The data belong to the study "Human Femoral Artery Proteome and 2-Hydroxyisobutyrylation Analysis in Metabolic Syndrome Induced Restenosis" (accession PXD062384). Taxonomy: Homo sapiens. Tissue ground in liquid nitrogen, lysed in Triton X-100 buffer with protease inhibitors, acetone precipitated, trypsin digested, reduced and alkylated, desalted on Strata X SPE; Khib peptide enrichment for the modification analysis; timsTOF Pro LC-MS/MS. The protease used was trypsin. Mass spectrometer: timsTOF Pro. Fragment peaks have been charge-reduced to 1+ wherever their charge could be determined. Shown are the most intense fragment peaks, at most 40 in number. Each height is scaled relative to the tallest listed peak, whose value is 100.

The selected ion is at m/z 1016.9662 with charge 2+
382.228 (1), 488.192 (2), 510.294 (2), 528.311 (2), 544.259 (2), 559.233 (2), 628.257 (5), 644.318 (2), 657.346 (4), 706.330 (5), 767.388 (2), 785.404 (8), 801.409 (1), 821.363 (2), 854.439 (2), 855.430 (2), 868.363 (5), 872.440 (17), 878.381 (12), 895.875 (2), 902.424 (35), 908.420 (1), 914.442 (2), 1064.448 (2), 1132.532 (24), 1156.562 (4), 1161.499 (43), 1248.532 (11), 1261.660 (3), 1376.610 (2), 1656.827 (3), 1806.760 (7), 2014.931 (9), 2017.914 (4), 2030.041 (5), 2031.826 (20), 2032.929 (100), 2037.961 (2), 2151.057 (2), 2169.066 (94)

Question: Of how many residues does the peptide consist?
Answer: Peptide length = 19 residues.

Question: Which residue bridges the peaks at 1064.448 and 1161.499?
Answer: A difference of 97.051 is observed; it matches proline (P), residue mass 97.053.

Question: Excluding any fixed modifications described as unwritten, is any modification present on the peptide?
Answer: Yes, list carbamidomethylation on C16.

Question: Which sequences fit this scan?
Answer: LLATEEQSPGEGDGNC[+57.0215]VTR
P(correct): 99%
Lower-ranked matches: none

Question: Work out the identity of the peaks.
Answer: 2032.929 = p; 1161.499 = y11; 872.440 = b8; 878.381 = y8; 1248.532 = y12; 785.404 = b7; 1806.760 = y17; 706.330 = y6; 868.363 = y16²⁺; 657.346 = b6; 1064.448 = y10; 1376.610 = y13; 854.439 = b8-H2O; 528.311 = b5; 510.294 = b5-H2O; 767.388 = b7-H2O; 821.363 = y7

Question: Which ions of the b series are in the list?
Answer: b5, b6, b7 and b8.

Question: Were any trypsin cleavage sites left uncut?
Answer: None were missed.

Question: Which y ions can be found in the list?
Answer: y6, y7, y8, y10, y11, y12, y13, y16 and y17.